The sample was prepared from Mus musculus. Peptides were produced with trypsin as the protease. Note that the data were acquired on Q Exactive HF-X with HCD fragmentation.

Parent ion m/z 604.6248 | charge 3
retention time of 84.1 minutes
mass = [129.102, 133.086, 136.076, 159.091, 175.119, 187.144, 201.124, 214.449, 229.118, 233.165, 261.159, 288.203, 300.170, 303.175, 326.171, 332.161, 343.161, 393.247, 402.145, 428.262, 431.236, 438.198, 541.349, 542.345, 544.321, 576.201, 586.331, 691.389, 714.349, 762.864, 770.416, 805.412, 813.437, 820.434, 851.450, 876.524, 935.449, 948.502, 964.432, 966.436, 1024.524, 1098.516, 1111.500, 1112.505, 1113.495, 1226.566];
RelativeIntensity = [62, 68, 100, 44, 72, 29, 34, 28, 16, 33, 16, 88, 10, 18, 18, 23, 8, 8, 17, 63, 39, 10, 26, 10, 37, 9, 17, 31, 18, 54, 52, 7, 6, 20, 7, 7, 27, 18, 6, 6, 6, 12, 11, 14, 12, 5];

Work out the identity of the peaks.
175.12 y1 +R
303.18 y2 +Q
431.24 y3 +Q
544.32 y4 +L
691.39 y5 +F
820.43 y6 +E
935.45 y7 +D
1098.52 y8 +Y
438.20 b5
714.35 b7 +YI
332.16 internal PAY
136.08 imm. Y

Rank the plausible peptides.
GPDPAYIYDEFLQQR
Confidence in the match: very strong, 99%

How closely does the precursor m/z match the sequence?
Compared with the calculated m/z (604.6248), the error amounts to 0.0 ppm.

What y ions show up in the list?
y1, y2, y3, y4, y5, y6, y7 and y8.

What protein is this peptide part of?
Genetic suppressor element 1 (Gse1, Q3U3C9), residues 719 to 733.

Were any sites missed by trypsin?
Zero missed sites.